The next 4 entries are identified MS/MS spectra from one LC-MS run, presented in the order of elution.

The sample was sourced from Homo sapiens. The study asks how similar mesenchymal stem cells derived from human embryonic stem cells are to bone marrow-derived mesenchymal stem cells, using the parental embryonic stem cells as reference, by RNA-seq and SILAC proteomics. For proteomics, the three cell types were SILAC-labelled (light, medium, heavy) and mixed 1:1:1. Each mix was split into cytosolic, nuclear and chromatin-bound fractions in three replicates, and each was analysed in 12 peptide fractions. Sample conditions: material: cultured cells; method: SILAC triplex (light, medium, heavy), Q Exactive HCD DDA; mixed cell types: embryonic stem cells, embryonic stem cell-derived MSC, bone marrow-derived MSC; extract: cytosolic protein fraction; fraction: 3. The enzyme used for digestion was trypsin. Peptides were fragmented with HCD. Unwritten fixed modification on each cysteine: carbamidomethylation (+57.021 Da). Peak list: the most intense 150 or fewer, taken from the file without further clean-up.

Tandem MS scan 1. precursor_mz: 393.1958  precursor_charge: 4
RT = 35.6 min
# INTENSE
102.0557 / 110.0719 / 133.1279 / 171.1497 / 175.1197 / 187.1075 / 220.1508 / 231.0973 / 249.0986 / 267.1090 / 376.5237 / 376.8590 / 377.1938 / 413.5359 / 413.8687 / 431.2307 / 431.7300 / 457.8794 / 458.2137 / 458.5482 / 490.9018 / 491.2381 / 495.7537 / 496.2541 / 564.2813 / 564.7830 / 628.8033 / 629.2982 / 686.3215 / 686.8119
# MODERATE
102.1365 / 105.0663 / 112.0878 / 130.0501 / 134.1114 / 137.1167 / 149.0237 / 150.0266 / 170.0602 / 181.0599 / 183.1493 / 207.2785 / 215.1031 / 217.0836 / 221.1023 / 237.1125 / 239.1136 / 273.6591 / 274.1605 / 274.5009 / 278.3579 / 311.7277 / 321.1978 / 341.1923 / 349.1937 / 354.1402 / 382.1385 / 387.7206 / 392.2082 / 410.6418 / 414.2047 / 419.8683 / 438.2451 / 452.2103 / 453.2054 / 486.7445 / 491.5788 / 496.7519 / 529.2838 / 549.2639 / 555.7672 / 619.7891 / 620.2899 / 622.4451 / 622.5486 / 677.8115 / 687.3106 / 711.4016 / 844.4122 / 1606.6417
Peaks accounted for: y1 +R 175.1197, y4 2+ +QSR 273.6591, y6 2+ +VE 387.7206, y7 2+ +S 431.2307, y8 2+ +E 495.7537, y9 2+ +H 564.2813, y9 3+ 376.5237, y10 2+ +E 628.8033, y11 2+ +D 686.3215, y11 3+ 457.8794, y12 3+ +V 490.9018, y4-NH3 529.2838, y8-H2O 2+ 486.7445, y9-NH3 2+ 555.7672, y10-H2O 2+ 619.7891, y11-NH3 2+ 677.8115, a2 171.1497, internal-SV 187.1075, internal-VD 215.1031, internal-ES 217.0836, internal-EH-CO 239.1136, internal-EH-H2O 249.0986, internal-EH 267.1090, internal-HES 354.1402, internal-DEH 382.1385, Imm-E 102.0557, Imm-H 110.0719, Imm-R-NH3 112.0878, y4 2+ 13C 274.1605, y9 3+ 13C 376.8590, y9 3+ 13C2 377.1938, y7 2+ 13C 431.7300, y11 3+ 13C 458.2137, y11 3+ 13C2 458.5482, y12 3+ 13C 491.2381, y8 2+ 13C 496.2541, y8 2+ 13C2 496.7519, y9 2+ 13C 564.7830, y10-H2O 2+ 13C 620.2899
Match: VVDEHESVEQSRR
Confidence in the match: confident, 99%
Modifications: none; Mass error: -0.1 ppm; Intensity explained: 72%

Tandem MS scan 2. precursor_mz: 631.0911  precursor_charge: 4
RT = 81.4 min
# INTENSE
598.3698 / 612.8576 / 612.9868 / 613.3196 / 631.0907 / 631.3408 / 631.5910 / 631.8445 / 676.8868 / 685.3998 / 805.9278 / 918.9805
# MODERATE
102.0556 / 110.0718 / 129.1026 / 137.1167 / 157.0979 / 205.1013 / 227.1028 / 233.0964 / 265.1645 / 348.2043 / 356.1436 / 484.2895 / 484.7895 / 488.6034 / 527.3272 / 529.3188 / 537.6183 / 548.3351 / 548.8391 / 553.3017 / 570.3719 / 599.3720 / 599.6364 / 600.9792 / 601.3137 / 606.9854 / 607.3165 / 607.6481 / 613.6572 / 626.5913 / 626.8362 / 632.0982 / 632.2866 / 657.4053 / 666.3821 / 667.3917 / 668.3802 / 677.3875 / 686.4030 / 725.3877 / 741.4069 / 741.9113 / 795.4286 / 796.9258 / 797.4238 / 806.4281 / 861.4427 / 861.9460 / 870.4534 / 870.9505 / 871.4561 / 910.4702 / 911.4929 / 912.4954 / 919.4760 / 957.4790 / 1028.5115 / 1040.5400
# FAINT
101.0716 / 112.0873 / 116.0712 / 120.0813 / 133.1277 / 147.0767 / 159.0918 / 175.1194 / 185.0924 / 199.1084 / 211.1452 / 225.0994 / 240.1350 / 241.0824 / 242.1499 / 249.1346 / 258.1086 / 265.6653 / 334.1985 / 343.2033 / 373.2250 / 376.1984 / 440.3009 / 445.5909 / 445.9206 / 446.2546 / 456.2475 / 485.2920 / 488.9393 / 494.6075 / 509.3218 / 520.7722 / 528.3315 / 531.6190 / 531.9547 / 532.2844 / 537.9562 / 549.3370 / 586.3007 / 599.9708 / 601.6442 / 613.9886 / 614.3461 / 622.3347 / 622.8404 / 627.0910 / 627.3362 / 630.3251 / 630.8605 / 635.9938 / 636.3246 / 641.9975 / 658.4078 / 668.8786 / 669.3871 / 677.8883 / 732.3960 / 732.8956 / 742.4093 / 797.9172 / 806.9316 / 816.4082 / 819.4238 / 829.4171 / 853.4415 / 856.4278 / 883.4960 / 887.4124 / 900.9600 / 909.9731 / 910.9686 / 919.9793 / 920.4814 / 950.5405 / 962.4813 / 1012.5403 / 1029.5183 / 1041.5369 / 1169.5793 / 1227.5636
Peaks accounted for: y1 +R 175.1194, y3 +PT 373.2250, y4 +R 529.3188, y4 2+ 265.1645, y8 2+ 484.2895, y9 2+ +K 548.3351, y10 2+ +E 612.8576, y11 2+ +Q 676.8868, y12 2+ +E 741.4069, y12 3+ 494.6075, y13 2+ +E 805.9278, y13 3+ 537.6183, y14 2+ +E 870.4534, y15 2+ +P 918.9805, y15 3+ 612.9868, y16 2+ +S 962.4813, y16 3+ 641.9975, b4 440.3009, b5 +S 527.3272, b6 +A 598.3698, b7 +S 685.3998, b7 2+ 343.2033, b9 +PE 911.4929, b9 2+ 456.2475, b10 +E 1040.5400, b10 2+ 520.7722, b11 +E 1169.5793, y8-NH3 950.5405, y12-H2O 2+ 732.3960, y12-NH3 2+ 732.8956, y13-H2O 2+ 796.9258, y13-NH3 2+ 797.4238, y14-H2O 2+ 861.4427, y15-H2O 2+ 909.9731, y15-NH3 2+ 910.4702, b5-H2O 509.3218, b7-H2O 667.3917, b7-NH3 668.3802, b7-H2O 2+ 334.1985, a6 570.3719, a7 657.4053, a9 883.4960, a10 1012.5403, precursor-H2O 4+ 626.5913, precursor-NH3 4+ 626.8362, precursor 4+ 631.0907, internal-SP-CO 157.0979, internal-SP 185.0924, internal-PT 199.1084, internal-PI 211.1452, internal-PE 227.1028, internal-EQ 258.1086, internal-PEE 356.1436, Imm-Q 101.0716, Imm-E 102.0556, Imm-R-NH3 112.0873, y4 2+ 13C 265.6653, y8 2+ 13C 484.7895, y8 2+ 13C2 485.2920, b5 13C 528.3315, y13 3+ 13C 537.9562, y9 2+ 13C 548.8391, y9 2+ 13C2 549.3370, b6 13C 599.3720, y15 3+ 13C 613.3196, y15 3+ 13C2 613.6572, y15 3+ 13C3 613.9886, precursor-NH3 4+ 13C 627.0910, precursor-NH3 4+ 13C2 627.3362, precursor 4+ 13C 631.3408, precursor 4+ 13C2 631.5910, precursor 4+ 13C3 631.8445, a7 13C 658.4078, b7-NH3 13C 669.3871, y11 2+ 13C 677.3875, y11 2+ 13C2 677.8883, b7 13C 686.4030, y12 2+ 13C 741.9113, y12 2+ 13C2 742.4093, y13 2+ 13C 806.4281, y13 2+ 13C2 806.9316, y14-H2O 2+ 13C 861.9460, y14 2+ 13C 870.9505, y14 2+ 13C2 871.4561, y15-NH3 2+ 13C 910.9686, b9 13C 912.4954, y15 2+ 13C 919.4760, y15 2+ 13C2 919.9793, y15 2+ 13C3 920.4814, b10 13C 1041.5369
Match: RILGSASPEEEQEKPILDRPTR
Confidence in the match: confident, 99%
Modifications: none; Mass error: +2.3 ppm; Intensity explained: 79%

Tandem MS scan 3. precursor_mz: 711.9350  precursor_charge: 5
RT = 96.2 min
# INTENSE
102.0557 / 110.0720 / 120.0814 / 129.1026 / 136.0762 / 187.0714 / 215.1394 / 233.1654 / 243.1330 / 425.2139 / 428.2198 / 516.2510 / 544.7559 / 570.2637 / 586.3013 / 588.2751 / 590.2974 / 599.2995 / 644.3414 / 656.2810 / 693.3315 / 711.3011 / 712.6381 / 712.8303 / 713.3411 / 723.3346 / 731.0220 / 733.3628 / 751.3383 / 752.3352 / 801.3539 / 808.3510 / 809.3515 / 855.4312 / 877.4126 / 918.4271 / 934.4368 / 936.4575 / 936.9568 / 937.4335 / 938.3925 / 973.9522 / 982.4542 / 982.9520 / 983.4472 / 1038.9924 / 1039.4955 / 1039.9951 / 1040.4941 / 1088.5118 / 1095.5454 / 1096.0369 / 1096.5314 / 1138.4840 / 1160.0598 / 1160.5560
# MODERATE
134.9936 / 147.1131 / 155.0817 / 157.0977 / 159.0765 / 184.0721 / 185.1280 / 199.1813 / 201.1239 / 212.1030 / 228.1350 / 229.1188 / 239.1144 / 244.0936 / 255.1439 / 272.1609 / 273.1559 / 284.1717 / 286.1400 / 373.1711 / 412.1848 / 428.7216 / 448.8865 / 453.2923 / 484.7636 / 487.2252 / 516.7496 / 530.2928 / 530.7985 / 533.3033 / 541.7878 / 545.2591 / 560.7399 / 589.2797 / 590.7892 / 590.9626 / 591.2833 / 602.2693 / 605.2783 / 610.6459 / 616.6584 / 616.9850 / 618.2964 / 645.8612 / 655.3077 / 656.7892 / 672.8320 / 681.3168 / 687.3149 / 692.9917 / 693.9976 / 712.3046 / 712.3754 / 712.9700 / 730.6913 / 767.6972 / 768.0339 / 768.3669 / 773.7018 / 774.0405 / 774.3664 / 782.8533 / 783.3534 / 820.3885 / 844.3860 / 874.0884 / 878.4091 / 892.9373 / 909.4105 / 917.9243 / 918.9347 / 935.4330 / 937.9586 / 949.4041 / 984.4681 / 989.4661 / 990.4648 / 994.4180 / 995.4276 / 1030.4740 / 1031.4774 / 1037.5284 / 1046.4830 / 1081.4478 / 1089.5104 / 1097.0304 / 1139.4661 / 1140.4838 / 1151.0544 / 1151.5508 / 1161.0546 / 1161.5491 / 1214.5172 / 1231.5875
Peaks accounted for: y1 +K 147.1131, y2 +H 284.1717, y6 733.3628, y7 +S 820.3885, y8 +G 877.4126, y9 +G 934.4368, y10 +P 1031.4774, y10 2+ 516.2510, y11 +G 1088.5118, y11 2+ 544.7559, y12 2+ +D 602.2693, y15 2+ +PYT 782.8533, y17 2+ +NR 917.9243, y18 2+ +E 982.4542, y18 3+ 655.3077, y19 2+ +L 1038.9924, y19 3+ 692.9917, y20 2+ +I 1095.5454, y20 3+ 730.6913, y21 2+ +E 1160.0598, y21 3+ 773.7018, b4 487.2252, b5 +T 588.2751, b6 +Y 751.3383, b7 +G 808.3510, b9 +EG 994.4180, b10 +S 1081.4478, b11 +G 1138.4840, b17 2+ 918.4271, y1-H2O 129.1026, y18-NH3 2+ 973.9522, y19-NH3 2+ 1030.4740, y21-H2O 2+ 1151.0544, b5-H2O 570.2637, b11-H2O 2+ 560.7399, b17-H2O 2+ 909.4105, internal-GP 155.0817, internal-GV 157.0977, internal-GE-CO 159.0765, internal-GE 187.0714, internal-VE-CO 201.1239, internal-GPG 212.1030, internal-EI-CO 215.1394, internal-VE 229.1188, internal-TH 239.1144, internal-EI 243.1330, internal-NE 244.0936, internal-GVE 286.1400, internal-SGVE 373.1711, Imm-E 102.0557, Imm-H 110.0720, Imm-Y 136.0762, y10 2+ 13C 516.7496, y11 2+ 13C 545.2591, b5 13C 589.2797, y19 3+ 13C 693.3315, b6 13C 752.3352, y21 3+ 13C 774.0405, y15 2+ 13C 783.3534, b7 13C 809.3515, y8 13C 878.4091, b17 2+ 13C 918.9347, y9 13C 935.4330, y18 2+ 13C 982.9520, y18 2+ 13C2 983.4472, b9 13C 995.4276, y19 2+ 13C 1039.4955, y19 2+ 13C2 1039.9951, y19 2+ 13C3 1040.4941, y11 13C 1089.5104, y21-H2O 2+ 13C 1151.5508, y21 2+ 13C 1160.5560, y21 2+ 13C2 1161.0546, y21 2+ 13C3 1161.5491
Match: SRNETYGEGSGVEILENRPYTDGPGGSGQYTHK
Confidence in the match: confident, 99%
Modifications: none; Mass error: +2.5 ppm; Intensity explained: 54%

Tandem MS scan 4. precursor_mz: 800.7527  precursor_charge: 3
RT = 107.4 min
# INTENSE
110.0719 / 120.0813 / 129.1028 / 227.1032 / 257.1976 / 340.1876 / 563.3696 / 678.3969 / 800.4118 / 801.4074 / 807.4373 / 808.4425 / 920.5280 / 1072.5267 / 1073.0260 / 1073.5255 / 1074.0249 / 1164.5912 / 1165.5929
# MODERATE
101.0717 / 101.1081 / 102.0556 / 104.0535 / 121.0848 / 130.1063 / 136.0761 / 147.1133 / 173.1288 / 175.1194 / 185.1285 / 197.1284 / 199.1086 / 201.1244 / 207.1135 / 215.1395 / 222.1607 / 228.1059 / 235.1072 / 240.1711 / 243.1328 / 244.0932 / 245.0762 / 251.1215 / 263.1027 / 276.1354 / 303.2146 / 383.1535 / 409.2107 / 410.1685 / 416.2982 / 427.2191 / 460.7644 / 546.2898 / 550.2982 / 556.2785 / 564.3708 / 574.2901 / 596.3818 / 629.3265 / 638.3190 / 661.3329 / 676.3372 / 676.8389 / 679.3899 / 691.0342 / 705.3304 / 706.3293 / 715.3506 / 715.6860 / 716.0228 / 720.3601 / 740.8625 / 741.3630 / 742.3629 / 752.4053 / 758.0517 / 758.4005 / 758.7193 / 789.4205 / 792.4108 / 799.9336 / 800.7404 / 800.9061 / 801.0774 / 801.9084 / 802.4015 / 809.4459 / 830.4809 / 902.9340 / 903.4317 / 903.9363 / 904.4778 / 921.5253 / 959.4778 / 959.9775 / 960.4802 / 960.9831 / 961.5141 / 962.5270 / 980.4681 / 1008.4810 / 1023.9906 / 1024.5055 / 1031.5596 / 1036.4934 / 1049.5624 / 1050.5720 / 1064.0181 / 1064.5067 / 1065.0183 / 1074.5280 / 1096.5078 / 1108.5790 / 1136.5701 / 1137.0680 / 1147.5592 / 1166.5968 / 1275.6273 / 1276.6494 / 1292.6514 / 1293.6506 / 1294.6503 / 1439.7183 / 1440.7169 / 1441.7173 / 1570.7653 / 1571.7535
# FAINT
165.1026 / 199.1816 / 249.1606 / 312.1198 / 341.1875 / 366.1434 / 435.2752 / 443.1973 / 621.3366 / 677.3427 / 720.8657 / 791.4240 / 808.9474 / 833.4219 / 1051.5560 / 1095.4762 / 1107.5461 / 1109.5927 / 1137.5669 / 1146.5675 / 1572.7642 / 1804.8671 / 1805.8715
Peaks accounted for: y1 +K 147.1133, y2 +R 303.2146, y3 +L 416.2982, y4 +F 563.3696, y5 +D 678.3969, y6 +E 807.4373, y7 +I 920.5280, y7 2+ 460.7644, y8 +E 1049.5624, y9 +D 1164.5912, y10 +Q 1292.6514, y11 +F 1439.7183, y11 2+ 720.3601, y12 +M 1570.7653, y14 +SF 1804.8671, y14 2+ 902.9340, y15 2+ +I 959.4778, y16 2+ +E 1023.9906, y17 2+ +P 1072.5267, y17 3+ 715.3506, y18 2+ +K 1136.5701, y18 3+ 758.0517, b2 +KK 257.1976, b2 2+ 129.1028, b5 +PEI 596.3818, b7 +SF 830.4809, b8 +M 961.5141, b9 +F 1108.5790, b11 2+ +QD 676.3372, b12 2+ +E 740.8625, y6-H2O 789.4205, y8-H2O 1031.5596, y9-H2O 1146.5675, y9-NH3 1147.5592, y9-NH3 2+ 574.2901, y10-NH3 1275.6273, y10-NH3 2+ 638.3190, y17-NH3 2+ 1064.0181, b2-NH3 240.1711, b9-NH3 2+ 546.2898, a1 101.1081, internal-IS-CO 173.1288, internal-PE-CO 199.1086, internal-IS 201.1244, internal-SF-CO 207.1135, internal-EI-CO 215.1395, internal-PE 227.1032, internal-SF 235.1072, internal-EI 243.1328, internal-QD 244.0932, internal-DE 245.0762, internal-DF 263.1027, internal-FQ 276.1354, internal-PEI 340.1876, internal-PEIS 427.2191, internal-PEISFM 705.3304, Imm-Q 101.0717, Imm-E 102.0556, Imm-M 104.0535, Imm-F 120.0813, Imm-F 13C 121.0848, internal-PE 13C 228.1059, internal-PEI 13C 341.1875, y4 13C 564.3708, b11 2+ 13C 676.8389, b11 2+ 13C2 677.3427, internal-PEISFM 13C 706.3293, y17 3+ 13C 715.6860, y17 3+ 13C2 716.0228, y11 2+ 13C 720.8657, b12 2+ 13C 741.3630, y6 13C 808.4425, y6 13C2 809.4459, y14 2+ 13C 903.4317, y14 2+ 13C2 903.9363, y7 13C 921.5253, y15 2+ 13C 959.9775, y15 2+ 13C2 960.4802, y15 2+ 13C3 960.9831, y8 13C 1050.5720, y17 2+ 13C 1073.0260, y17 2+ 13C2 1073.5255, y17 2+ 13C3 1074.0249, y18 2+ 13C 1137.0680, y18 2+ 13C2 1137.5669, y9 13C 1165.5929, y9 13C2 1166.5968, y10 13C 1293.6506, y10 13C2 1294.6503, y11 13C 1440.7169, y11 13C2 1441.7173, y14 13C 1805.8715
Match: KKPEISFMFQDEIEDFLRK
Confidence in the match: confident, 99%
Modifications: none; Mass error: +7.0 ppm; Intensity explained: 74%